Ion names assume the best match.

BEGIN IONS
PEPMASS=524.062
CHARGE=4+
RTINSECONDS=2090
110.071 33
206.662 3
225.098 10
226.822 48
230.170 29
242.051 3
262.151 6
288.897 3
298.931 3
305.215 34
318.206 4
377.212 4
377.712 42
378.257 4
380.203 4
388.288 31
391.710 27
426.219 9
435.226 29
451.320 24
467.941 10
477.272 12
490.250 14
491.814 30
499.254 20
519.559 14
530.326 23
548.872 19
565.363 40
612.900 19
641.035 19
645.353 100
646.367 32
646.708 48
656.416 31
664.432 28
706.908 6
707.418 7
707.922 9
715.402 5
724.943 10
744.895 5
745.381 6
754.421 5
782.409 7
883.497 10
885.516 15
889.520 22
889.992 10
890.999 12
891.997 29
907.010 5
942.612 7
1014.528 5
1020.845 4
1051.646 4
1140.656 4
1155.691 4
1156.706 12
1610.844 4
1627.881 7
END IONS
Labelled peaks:
451.32	y1 +K[+304.2071]
565.36	y2 +N
664.43	y3 +V
548.87	y4++ +K[+304.2071]
612.90	y5++ +Q
656.42	y6++ +S
724.94	y7++ +H
530.33	b2 +[+304.2071]-PQ
645.35	b3 +D
782.41	b4 +H
391.71	b4++
435.23	b5++ +S
499.25	b6++ +Q
715.40	b7++ +K[+304.2071]
477.27	b7+++
426.22	b5-H2O++
490.25	b6-H2O++
754.42	a4
519.56	parent-H2O++++
225.10	int. HS
110.07	Imm-H
305.22	intact tag
Candidate sequences: {"[+304.2071]-PQDHSQK[+304.2071]VNK[+304.2071]": "99%"}
Molecular formula: C73[13C]21H156N20[15N]6O26 | Calculated monoisotopic mass: 2092.2211 Da | Intensity explained: 50% | Cleavages seen: 8 of 9 | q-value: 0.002 | Precursor neutral mass: 2092.219 Da

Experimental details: The sample was digested using trypsin. Measurements were performed with Orbitrap Fusion Lumos as the instrument.